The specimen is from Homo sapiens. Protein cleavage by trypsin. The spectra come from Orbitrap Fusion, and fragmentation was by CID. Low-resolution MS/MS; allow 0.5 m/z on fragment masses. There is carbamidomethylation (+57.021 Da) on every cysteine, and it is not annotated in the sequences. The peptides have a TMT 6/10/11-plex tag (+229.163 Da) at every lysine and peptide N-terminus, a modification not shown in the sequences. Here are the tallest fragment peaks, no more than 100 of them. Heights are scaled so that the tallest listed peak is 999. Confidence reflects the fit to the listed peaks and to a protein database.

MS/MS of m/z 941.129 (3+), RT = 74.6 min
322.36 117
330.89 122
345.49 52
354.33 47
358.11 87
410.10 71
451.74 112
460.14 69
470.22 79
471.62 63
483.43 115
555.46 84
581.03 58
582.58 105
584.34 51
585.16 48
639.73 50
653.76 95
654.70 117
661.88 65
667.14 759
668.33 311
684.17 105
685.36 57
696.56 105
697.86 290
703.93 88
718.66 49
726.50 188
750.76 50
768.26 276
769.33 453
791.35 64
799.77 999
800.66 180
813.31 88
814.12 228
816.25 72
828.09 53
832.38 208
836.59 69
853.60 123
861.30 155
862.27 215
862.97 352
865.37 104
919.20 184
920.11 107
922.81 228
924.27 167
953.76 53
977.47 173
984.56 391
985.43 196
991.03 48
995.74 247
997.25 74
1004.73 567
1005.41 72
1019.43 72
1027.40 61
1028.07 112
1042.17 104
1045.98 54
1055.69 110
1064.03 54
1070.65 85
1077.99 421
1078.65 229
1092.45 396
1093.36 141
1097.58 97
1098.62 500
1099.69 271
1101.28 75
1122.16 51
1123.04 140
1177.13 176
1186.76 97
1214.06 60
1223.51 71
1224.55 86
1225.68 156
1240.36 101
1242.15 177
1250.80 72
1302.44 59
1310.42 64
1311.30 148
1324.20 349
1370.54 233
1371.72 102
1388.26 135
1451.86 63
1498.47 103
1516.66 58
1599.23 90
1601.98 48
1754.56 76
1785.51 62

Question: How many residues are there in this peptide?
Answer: Residue count: 21.

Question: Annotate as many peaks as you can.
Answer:
322.36 → y2+
667.14 → y5+
977.47 → y7+
1092.45 → y8+
1223.51 → y9+
1370.54 → y10+
1498.47 → y11+
862.27 → y13++
919.20 → y14++
1027.40 → y16++
358.11 → b1+
584.34 → b3+
984.56 → b7+
1098.62 → b8+
1451.86 → b11+
726.50 → b11++
799.77 → b12++
865.37 → b13++
922.81 → b14++
1004.73 → b15++
1077.99 → b16++
1250.80 → b19++
1324.20 → b20++
995.74 → b15-H2O++
1177.13 → b18-H2O++
1070.65 → a8+
814.12 → y12++ or y6+
668.33 → y5+ 13C
985.43 → b7+ 13C
1093.36 → y8+ 13C
1099.69 → b8+ 13C
1371.72 → y10+ 13C

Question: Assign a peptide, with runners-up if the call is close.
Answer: QLLLASENPQQFMDYFSEEFR
Match probability: 0.99
Lower-ranked matches: none

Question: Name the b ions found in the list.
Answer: b1, b3, b7, b8, b11, b12, b13, b14, b15, b16, b19 and b20.

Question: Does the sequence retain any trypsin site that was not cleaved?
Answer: None were missed.

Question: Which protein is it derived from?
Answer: DNA/RNA-binding protein KIN17 (KIN, O60870), residues 53 to 73.

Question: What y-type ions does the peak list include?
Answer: y2, y5, y7, y8, y9, y10, y11, y13, y14 and y16.